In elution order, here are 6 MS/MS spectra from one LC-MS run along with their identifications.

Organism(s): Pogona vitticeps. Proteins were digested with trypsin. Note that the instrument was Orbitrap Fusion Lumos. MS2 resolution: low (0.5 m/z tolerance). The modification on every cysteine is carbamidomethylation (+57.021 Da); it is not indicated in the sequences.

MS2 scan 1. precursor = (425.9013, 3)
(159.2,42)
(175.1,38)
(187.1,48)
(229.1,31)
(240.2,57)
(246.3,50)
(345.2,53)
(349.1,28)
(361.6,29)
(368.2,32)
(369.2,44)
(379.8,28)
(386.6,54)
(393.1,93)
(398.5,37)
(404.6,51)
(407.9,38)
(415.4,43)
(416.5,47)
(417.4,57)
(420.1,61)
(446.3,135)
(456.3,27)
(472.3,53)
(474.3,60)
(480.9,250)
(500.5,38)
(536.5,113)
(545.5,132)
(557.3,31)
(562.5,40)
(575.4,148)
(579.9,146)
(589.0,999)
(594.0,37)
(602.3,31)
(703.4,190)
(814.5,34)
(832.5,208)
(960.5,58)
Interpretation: VSEKEKETVAR
P(correct): 0.99
Calculated mass: 1274.6830 Da
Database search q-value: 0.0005
From protein: Syntaxin-12 isoform X1 (STX12, A0ABM5ESS6)
Location: 183-193
Organism: Pogona vitticeps
Measured neutral mass: 1274.682 Da
Assignments: y1 +R = 175.1, y2 +A = 246.3, y3 +V = 345.2, y4 +T = 446.3, y5 +E = 575.4, y6 +K = 703.4, y7 +E = 832.5, y8 +K = 960.5, y8++ = 480.9, y9++ +E = 545.5, y10++ +S = 589.0, y10+++ = 393.1, b2 +VS = 187.1, y5-H2O = 557.3, y7-H2O = 814.5, y9-H2O++ = 536.5, y10-H2O++ = 579.9, a2 = 159.2

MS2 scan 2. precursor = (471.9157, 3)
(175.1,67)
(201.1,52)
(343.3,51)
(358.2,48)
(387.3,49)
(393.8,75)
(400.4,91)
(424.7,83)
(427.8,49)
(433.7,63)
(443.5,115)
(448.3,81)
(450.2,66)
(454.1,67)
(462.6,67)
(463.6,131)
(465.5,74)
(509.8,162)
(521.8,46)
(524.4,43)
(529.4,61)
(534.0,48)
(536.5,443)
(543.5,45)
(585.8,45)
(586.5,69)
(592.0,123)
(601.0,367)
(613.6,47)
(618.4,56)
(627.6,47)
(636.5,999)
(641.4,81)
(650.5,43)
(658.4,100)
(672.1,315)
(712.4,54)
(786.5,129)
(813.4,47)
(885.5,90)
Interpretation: AAAEGEVKEEPKR
P(correct): 0.99
Calculated mass: 1412.7260 Da
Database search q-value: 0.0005
From protein: High mobility group nucleosome-binding domain-containing protein 5 isoform X1 (HMGN5, A0ABM5EVK2)
Location: 6-18
Organism: Pogona vitticeps
Measured neutral mass: 1412.725 Da
Assignments: y1 +R = 175.1, y3 +PK = 400.4, y5 +EE = 658.4, y6 +K = 786.5, y6++ = 393.8, y9++ +GEV = 536.5, y10++ +E = 601.0, y11++ +A = 636.5, y11+++ = 424.7, y12++ +A = 672.1, y12+++ = 448.3, b4 = 343.3, y5-NH3 = 641.4, y10-H2O++ = 592.0, y7++ or b9++ = 443.5, y7 or b9 = 885.5

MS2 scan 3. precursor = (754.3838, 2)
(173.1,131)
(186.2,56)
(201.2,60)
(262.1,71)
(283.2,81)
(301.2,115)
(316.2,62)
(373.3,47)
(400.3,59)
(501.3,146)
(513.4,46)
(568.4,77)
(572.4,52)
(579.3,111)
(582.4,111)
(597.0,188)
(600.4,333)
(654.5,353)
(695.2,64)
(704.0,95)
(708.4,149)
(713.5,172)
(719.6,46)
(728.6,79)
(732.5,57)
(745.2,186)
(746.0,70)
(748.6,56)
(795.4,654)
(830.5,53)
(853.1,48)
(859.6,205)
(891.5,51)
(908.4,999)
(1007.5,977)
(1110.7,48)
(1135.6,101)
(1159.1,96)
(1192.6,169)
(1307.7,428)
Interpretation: TVDGKVISETSESR
P(correct): 0.99
Calculated mass: 1506.7526 Da
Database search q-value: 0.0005
From protein: Keratin, type I cytoskeletal 18 (KRT18, A0A6J0SL64)
Location: 420-433
Organism: Pogona vitticeps
Measured neutral mass: 1506.753 Da
Assignments: y2 +SR = 262.1, y5 +TSE = 579.3, y6 +E = 708.4, y7 +S = 795.4, y8 +I = 908.4, y9 +V = 1007.5, y10 +K = 1135.6, y10++ = 568.4, y11 +G = 1192.6, y11++ = 597.0, y12 +D = 1307.7, y12++ = 654.5, y13++ +V = 704.0, b2 +TV = 201.2, b3 +D = 316.2, b5 +GK = 501.3, b6 +V = 600.4, b7 +I = 713.5, y8-NH3 = 891.5, b6-H2O = 582.4, a2 = 173.1, a6 = 572.4, precursor-H2O++ = 745.2

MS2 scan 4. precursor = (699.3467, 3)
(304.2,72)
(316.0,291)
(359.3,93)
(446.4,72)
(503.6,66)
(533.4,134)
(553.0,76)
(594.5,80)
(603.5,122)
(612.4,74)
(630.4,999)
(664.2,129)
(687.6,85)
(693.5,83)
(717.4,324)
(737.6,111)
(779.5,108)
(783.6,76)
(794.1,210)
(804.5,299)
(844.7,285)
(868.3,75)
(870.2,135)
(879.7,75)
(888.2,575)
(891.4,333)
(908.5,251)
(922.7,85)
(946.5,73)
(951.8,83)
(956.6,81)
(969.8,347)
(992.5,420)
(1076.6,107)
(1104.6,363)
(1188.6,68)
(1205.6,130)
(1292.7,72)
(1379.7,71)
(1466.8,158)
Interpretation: GTYSTLREPVTSSSPSSPSR
P(correct): 0.99
Calculated mass: 2095.0182 Da
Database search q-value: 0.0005
From protein: Sorbin and SH3 domain-containing protein 2 isoform X1 (SORBS2, A0ABM5GIG9)
Location: 798-817
Organism: Pogona vitticeps
Measured neutral mass: 2095.018 Da
Assignments: y3 +PSR = 359.3, y5 +SS = 533.4, y6 +P = 630.4, y6++ = 316.0, y7 +S = 717.4, y8 +S = 804.5, y9 +S = 891.4, y10 +T = 992.5, y12 +PV = 1188.6, y14++ +RE = 737.6, y15++ +L = 794.1, y16++ +T = 844.7, y17++ +S = 888.2, y18++ +Y = 969.8, b7 = 779.5, b8 +E = 908.5, b9++ +P = 503.6, b10 +V = 1104.6, b10++ = 553.0, b11 +T = 1205.6, b11++ = 603.5, b12 +S = 1292.7, b13 +S = 1379.7, b14 +S = 1466.8, y6-H2O = 612.4, b3-H2O = 304.2, b11-H2O++ or y12++ = 594.5, precursor-H2O+++ = 693.5

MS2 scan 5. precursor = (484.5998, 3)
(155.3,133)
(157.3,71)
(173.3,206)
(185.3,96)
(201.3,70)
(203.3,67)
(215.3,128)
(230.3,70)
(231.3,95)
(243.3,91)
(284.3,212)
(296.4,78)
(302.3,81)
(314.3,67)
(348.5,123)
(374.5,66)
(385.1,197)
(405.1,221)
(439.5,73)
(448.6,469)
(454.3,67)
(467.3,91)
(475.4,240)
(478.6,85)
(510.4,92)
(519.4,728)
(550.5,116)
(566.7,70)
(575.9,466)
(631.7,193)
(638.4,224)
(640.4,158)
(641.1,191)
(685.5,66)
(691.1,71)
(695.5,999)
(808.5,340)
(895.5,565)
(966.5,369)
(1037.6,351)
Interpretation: ATELAASLGYTKAR
P(correct): 0.99
Calculated mass: 1450.7780 Da
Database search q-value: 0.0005
From protein: Thiosulfate:glutathione sulfurtransferase (TSTD1, A0ABM5F3E9)
Location: 121-134
Organism: Pogona vitticeps
Measured neutral mass: 1450.778 Da
Assignments: y3 +KAR = 374.5, y4 +T = 475.4, y5 +Y = 638.4, y6 +G = 695.5, y6++ = 348.5, y7 +L = 808.5, y7++ = 405.1, y8 +S = 895.5, y8++ = 448.6, y9 +A = 966.5, y10 +A = 1037.6, y10++ = 519.4, y11++ +L = 575.9, y12++ +E = 640.4, y13++ +T = 691.1, b2 +AT = 173.3, b3 +E = 302.3, y8-H2O++ = 439.5, y10-H2O++ = 510.4, precursor-H2O+++ = 478.6

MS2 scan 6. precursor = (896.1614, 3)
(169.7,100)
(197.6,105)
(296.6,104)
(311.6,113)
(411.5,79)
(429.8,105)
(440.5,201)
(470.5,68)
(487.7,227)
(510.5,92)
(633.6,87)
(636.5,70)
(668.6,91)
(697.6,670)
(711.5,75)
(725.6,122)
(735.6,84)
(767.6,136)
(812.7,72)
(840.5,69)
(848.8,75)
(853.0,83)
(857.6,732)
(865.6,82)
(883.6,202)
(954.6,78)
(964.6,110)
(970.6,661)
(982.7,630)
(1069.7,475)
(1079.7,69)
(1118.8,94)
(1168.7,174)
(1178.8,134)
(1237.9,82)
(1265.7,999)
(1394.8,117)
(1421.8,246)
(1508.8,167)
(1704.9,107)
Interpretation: SKPELAVSAVPVNEPVVICPLPQSR
P(correct): 0.99
Calculated mass: 2685.4524 Da
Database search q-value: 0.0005
From protein: Large ribosomal subunit protein mL50 (MRPL50, A0A6J0TKP9)
Location: 63-87
Organism: Pogona vitticeps
Measured neutral mass: 2685.462 Da
Assignments: y6 = 697.6, y7 +C = 857.6, y8 +I = 970.6, y9 +V = 1069.7, y10 +V = 1168.7, y11 +P = 1265.7, y11++ = 633.6, y12 +E = 1394.8, y13 +N = 1508.8, y15 +PV = 1704.9, y15++ = 853.0, b7 = 725.6, b8 +S = 812.7, b9 +A = 883.6, b10 +V = 982.7, b11 +P = 1079.7, b12 +V = 1178.8, b14 +NE = 1421.8, b14++ = 711.5, y4-NH3 = 470.5, y7-NH3 = 840.5, b9-H2O = 865.6, b10-H2O = 964.6, a10 = 954.6